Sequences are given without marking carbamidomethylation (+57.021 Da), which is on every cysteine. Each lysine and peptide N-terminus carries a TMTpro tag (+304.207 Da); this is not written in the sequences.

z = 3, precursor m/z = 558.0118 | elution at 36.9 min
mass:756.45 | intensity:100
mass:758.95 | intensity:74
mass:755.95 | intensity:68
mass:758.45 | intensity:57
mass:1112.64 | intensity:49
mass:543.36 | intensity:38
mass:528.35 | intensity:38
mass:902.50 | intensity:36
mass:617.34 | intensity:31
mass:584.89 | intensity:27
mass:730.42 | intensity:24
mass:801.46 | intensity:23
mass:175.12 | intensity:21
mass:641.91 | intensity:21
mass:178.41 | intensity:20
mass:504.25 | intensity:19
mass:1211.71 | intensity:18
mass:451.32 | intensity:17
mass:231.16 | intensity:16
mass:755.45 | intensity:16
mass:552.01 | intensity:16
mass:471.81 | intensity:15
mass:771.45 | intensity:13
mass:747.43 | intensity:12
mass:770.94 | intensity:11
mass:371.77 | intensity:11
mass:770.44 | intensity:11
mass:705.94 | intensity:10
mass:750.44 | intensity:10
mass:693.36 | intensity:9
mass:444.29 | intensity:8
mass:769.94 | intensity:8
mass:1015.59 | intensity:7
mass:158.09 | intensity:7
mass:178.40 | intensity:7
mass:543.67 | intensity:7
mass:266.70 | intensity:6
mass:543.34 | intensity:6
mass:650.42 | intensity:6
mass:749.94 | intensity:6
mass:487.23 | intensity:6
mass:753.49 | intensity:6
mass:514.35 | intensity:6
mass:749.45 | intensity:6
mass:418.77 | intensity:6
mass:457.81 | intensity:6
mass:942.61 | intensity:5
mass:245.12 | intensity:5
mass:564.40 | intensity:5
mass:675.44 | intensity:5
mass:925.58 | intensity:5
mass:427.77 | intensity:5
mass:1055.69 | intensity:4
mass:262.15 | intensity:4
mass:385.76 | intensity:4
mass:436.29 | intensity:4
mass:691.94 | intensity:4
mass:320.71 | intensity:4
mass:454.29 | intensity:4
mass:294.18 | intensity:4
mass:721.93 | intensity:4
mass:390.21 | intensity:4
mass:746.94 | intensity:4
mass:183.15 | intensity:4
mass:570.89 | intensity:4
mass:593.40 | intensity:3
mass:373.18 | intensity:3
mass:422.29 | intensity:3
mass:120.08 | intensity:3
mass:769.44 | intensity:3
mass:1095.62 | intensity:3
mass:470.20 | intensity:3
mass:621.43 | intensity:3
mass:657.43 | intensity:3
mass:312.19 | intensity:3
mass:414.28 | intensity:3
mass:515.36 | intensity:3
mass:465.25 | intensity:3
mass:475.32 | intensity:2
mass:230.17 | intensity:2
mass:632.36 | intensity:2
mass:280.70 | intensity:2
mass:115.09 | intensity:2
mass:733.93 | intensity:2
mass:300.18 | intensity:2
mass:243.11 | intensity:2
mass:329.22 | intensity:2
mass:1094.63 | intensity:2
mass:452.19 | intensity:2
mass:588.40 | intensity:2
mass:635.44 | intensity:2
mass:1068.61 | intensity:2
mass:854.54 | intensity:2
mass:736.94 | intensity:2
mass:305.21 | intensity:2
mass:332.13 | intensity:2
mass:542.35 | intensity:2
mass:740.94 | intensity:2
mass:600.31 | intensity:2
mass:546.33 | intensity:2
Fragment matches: 175.12: y1 +R | 262.15: y2 +S | 390.21: y3 +Q | 504.25: y4 +N | 617.34: y5 +L | 730.42: y6 +L | 801.46: y7 +A | 902.50: y8 +T | 1015.59: y9 +L | 1112.64: y10 +P | 1211.71: y11 +V | 231.16: b1++ +R | 280.70: b2++ +V | 329.22: b3++ +P | 385.76: b4++ +L | 436.29: b5++ +T | 942.61: b6 +A | 471.81: b6++ | 1055.69: b7 +L | 528.35: b7++ | 584.89: b8++ +L | 641.91: b9++ +N | 705.94: b10++ +Q | 158.09: y1-NH3 | 245.12: y2-NH3 | 373.18: y3-NH3 | 487.23: y4-NH3 | 600.31: y5-NH3 | 1094.63: y10-H2O | 1095.62: y10-NH3 | 543.36: b2-NH3 | 320.71: b3-NH3++ | 753.49: b4-NH3 | 854.54: b5-NH3 | 427.77: b5-NH3++ | 925.58: b6-NH3 | 740.94: b11-NH3++ | 552.01: parent-H2O+++ | 243.11: internal-NQ | 294.18: internal-PLT-H2O | 312.19: internal-PLT | 305.21: intact tag
Rank 1: RVPLTALLNQSR
Match confidence: 99%
Elemental formula: C67[13C]7H131N21[15N]2O20; Backbone bonds with an ion: 11 of 11; Protein: TRIO and F-actin-binding protein (TRIOBP, Q9H2D6); Residues: 2043-2054; Neutral mass: 1671.014 Da; Order not shown by the fragments: none

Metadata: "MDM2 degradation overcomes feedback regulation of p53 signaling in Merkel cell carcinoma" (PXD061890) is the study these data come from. Sample from Homo sapiens. Cleaved with trypsin. For these measurements the instrument was Orbitrap Fusion Lumos and fragmentation was done by HCD.